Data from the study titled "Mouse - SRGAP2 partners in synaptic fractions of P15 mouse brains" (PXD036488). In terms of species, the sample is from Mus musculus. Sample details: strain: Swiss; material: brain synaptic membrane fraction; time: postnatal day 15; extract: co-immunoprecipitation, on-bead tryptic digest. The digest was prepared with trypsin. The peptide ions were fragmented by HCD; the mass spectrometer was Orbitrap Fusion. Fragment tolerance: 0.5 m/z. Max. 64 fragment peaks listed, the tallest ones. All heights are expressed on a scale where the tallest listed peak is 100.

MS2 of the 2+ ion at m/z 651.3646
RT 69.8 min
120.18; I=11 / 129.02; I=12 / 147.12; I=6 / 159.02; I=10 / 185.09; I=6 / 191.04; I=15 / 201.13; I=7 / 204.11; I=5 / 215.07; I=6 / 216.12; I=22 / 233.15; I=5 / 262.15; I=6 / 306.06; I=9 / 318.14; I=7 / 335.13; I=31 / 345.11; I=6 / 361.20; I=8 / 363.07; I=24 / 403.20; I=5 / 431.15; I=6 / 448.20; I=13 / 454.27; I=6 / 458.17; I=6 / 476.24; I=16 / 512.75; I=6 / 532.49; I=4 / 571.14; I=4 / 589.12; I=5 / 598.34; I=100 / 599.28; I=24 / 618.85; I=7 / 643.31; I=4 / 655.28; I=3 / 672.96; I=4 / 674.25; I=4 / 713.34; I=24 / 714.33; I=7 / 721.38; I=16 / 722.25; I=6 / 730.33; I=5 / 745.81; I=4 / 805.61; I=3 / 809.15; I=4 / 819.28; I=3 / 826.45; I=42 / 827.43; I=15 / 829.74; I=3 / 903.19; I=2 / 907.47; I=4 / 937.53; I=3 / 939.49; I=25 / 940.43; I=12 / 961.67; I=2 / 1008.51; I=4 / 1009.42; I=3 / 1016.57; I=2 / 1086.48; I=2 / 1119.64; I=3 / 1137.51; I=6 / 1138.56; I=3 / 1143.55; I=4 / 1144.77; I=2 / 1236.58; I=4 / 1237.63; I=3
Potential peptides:
1. SANILVGNGLICK 0.60
Observed mass: 1300.715 Da
Explained peaks:
120.18; I=11 = unknown / 129.02; I=12 = y1-18 / 147.12; I=6 = y1 / 159.02; I=10 = b2 / 185.09; I=6 = unknown / 191.04; I=15 = unknown / 201.13; I=7 = unknown / 204.11; I=5 = unknown / 215.07; I=6 = unknown / 216.12; I=22 = unknown / 233.15; I=5 = y2-17 / 262.15; I=6 = unknown / 306.06; I=9 = unknown / 318.14; I=7 = unknown / 335.13; I=31 = unknown / 345.11; I=6 = y3-18 / 361.20; I=8 = unknown / 363.07; I=24 = y3 / 403.20; I=5 = unknown / 431.15; I=6 = unknown / 448.20; I=13 = unknown / 454.27; I=6 = unknown / 458.17; I=6 = y4-18 / 476.24; I=16 = y4 / 512.75; I=6 = unknown / 532.49; I=4 = unknown / 571.14; I=4 = unknown / 589.12; I=5 = unknown / 598.34; I=100 = b6 / 599.28; I=24 = b6 M+1 / 618.85; I=7 = unknown / 643.31; I=4 = unknown / 655.28; I=3 = b7 / 672.96; I=4 = unknown / 674.25; I=4 = unknown / 713.34; I=24 = unknown / 714.33; I=7 = unknown / 721.38; I=16 = unknown / 722.25; I=6 = unknown / 730.33; I=5 = unknown / 745.81; I=4 = unknown / 805.61; I=3 = unknown / 809.15; I=4 = unknown / 819.28; I=3 = unknown / 826.45; I=42 = b9 / 827.43; I=15 = b9 M+1 / 829.74; I=3 = unknown / 903.19; I=2 = unknown / 907.47; I=4 = unknown / 937.53; I=3 = unknown / 939.49; I=25 = b10 / 940.43; I=12 = b10 M+1 / 961.67; I=2 = unknown / 1008.51; I=4 = unknown / 1009.42; I=3 = unknown / 1016.57; I=2 = unknown / 1086.48; I=2 = unknown / 1119.64; I=3 = unknown / 1137.51; I=6 = b12-18 / 1138.56; I=3 = unknown / 1143.55; I=4 = y11 / 1144.77; I=2 = unknown / 1236.58; I=4 = unknown / 1237.63; I=3 = unknown